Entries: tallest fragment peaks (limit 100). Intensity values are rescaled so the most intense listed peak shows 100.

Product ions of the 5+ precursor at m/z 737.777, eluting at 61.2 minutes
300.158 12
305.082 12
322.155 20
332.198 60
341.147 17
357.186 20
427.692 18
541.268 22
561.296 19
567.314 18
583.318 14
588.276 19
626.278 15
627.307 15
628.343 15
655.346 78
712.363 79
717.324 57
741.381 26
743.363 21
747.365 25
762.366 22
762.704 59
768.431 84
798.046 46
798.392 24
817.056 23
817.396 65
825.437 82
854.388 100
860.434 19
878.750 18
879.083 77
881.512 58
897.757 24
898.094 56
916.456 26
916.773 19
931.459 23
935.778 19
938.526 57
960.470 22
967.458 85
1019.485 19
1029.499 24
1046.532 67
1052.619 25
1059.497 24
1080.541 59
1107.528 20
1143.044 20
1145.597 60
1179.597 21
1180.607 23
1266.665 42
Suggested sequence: KVSPNELILGWYATGH[Carbamidomethyl]DITEHSVLIHEYYSR - 40% / [Carbamidomethyl]-KVSPNELILGWYATGHDITEHSVLIHEYYSR - 15% / K[Carbamidomethyl]VSPNELILGWYATGHDITEHSVLIHEYYSR - 5% / something unlisted - 40%
Observed mass: 3683.849 Da
What each peak is under the best match: 854.388 y6 | 967.458 y7 | 768.431 b7 | 655.346 b6 | 817.396 y13^2 | 1080.541 y8 | 881.512 b8 | 717.324 y5 | 898.094 y22^3+i | 1266.665 y10 | 897.757 y22^3 | 1180.607 y9+i | 931.459 y15^2 | 762.366 y19^3 | 1179.597 y9 | 1143.044 y19^2 | 1107.528 y18^2 | 1019.485 y16-18^2 | 588.276 y4 | 427.692 y6^2 | 878.750 y21^3 | 567.314 internal PNELI | 341.147 internal PNE

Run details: The sample is from Homo sapiens. Sample details: strain: HEK293T; material: cells; treatment: paclitaxel (mitotic arrest); time: mitosis; medium: DMEM with 10% fetal bovine serum; extract: anti-FLAG immunoprecipitation, in-gel digest. Digestion of the proteins employed trypsin. Instrument = Q Exactive HF; fragmentation = HCD.